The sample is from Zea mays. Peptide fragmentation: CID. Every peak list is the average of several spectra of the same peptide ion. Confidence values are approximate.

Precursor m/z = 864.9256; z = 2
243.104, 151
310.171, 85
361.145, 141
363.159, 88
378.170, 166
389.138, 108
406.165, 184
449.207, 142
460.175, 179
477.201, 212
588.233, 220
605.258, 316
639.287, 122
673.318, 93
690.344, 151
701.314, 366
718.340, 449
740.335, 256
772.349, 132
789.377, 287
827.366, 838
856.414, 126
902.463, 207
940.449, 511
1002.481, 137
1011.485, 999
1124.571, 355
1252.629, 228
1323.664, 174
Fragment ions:
310.171 → y2 +YK
639.287 → y5 +DDV
740.335 → y6 +T
827.366 → y7 +S
940.449 → y8 +I
1011.485 → y9 +A
1124.571 → y10 +I
1252.629 → y11 +Q
1323.664 → y12 +A
243.104 → b3 +GNA
406.165 → b4 +Y
477.201 → b5 +A
605.258 → b6 +Q
718.340 → b7 +I
789.377 → b8 +A
902.463 → b9 +I
389.138 → b4-NH3
460.175 → b5-NH3
588.233 → b6-NH3
701.314 → b7-NH3
772.349 → b8-NH3
378.170 → a4
449.207 → a5
690.344 → a7
363.159 → YAQ internal
Possible identities: {"GNAYAQIAISTDDVYK": "near certain"}
Modified residues: none; Molecular formula: C76H117N19O27; Cleavages seen: 10 of 15